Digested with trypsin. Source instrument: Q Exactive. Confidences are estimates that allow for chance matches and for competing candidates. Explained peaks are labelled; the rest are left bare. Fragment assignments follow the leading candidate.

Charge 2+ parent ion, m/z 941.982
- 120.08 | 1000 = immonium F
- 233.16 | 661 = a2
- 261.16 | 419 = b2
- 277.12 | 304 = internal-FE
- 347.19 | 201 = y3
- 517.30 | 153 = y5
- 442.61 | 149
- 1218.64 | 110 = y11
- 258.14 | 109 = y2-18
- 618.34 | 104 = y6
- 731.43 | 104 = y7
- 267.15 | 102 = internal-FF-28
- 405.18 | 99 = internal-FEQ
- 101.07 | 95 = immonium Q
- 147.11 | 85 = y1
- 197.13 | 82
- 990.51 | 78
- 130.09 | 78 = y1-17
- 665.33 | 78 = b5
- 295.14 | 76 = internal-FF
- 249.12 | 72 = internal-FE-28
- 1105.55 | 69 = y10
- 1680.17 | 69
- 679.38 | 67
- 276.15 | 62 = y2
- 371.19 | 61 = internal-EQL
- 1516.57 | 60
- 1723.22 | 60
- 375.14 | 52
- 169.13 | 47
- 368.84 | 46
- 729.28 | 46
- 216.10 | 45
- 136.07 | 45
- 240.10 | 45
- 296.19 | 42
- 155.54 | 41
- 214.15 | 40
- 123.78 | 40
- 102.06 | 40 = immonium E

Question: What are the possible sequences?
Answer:
1) IFFEQLDMQLTGIAEK: 99%

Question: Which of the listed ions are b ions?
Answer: b2 and b5.

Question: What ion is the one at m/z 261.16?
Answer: The ion observed at m/z 261.16 is b2. It represents the first 2 residues (IF), charge 1+.

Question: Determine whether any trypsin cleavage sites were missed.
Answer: No missed sites.

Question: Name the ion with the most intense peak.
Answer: What appears at m/z 120.08 is immonium F, namely the immonium ion of phenylalanine.